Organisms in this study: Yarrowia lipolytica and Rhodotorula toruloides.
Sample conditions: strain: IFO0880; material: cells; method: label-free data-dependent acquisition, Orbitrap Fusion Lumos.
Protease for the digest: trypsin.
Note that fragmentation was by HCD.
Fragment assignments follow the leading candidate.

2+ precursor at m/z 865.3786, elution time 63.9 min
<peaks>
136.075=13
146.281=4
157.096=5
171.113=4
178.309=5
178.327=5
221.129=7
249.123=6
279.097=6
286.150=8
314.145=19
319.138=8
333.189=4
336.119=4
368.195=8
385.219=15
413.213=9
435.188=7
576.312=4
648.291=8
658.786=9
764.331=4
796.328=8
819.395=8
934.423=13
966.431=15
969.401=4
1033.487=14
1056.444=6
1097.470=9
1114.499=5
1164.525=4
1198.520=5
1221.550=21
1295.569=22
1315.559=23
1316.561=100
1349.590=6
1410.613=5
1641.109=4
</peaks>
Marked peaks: 1295.569 y11, 966.431 y8, 934.423 b9, 136.075 immonium Y, 1097.470 y9, 648.291 y11^2, 796.328 y6, 319.138 y2, 435.188 b4, 1198.520 y10, 157.096 b2, 1410.613 y12, 336.119 int. GYD, 764.331 b7
Best hit: VGYDPTMGIDAYQHY (confidence 99%)
Modified residues: none
Monoisotopic mass: 1728.7454 Da
Error: -1.6 ppm
Share of listed intensity explained: 29%
Bonds covered: 8 of 14
Peptide ends: one end was not made by the enzyme
Order taken from the database: V1-G2, G8-I9, D10-Q13, H14-Y15